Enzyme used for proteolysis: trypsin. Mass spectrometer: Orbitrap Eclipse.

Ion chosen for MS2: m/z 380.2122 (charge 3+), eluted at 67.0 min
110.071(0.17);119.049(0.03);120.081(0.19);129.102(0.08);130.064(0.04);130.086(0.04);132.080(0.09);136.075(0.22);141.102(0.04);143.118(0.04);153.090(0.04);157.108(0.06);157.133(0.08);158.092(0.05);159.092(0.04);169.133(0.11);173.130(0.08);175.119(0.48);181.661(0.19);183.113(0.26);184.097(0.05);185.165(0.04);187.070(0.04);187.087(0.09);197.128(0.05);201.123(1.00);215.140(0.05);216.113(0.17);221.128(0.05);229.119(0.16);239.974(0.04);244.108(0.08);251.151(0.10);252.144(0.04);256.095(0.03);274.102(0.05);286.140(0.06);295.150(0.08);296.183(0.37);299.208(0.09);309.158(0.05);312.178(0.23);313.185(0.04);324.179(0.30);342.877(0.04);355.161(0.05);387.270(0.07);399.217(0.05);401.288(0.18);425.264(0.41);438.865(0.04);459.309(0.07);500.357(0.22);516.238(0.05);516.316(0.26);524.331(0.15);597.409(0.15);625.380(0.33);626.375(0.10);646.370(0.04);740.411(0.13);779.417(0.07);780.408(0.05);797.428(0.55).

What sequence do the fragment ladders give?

For the precursor at m/z 380.2122 in charge state 3+, the neutral mass is 1137.615 Da.

Here is the y series, read from the C-terminus and starting from water plus a proton (19.018):
y1 175.119: +156.101 = R
y2 312.178: +137.059 = H
y3 425.264: +113.086 = L/I
y4 524.331: +99.067 = V
y5 625.380: +101.049 = T
y6 740.411: +115.031 = D
y7 797.428: +57.017 = G
MH+ exceeds the last y ion by 341.19, corresponding to a gap that this step does not resolve

From these steps alone: [341.19]GDTVLHR. Mass does not tell L from I, so L stands for either.

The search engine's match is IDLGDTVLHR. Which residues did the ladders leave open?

341.19 = IDL (calculated 341.195)
Peptide mass: 1137.614 Da (calculated).

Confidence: 99%
Peak annotations:
* 175.12 = y1
* 312.18 = y2
* 425.26 = y3
* 524.33 = y4
* 625.38 = y5
* 740.41 = y6
* 797.43 = y7
* 229.12 = b2
* 157.11 = y1-H2O
* 158.09 = y1-NH3
* 295.15 = y2-NH3
* 779.42 = y7-H2O
* 780.41 = y7-NH3
* 201.12 = a2
* 251.15 = internal LH
* 256.10 = internal GDT-H2O
* 274.10 = internal GDT
* 286.14 = internal DLG
* 110.07 = imm H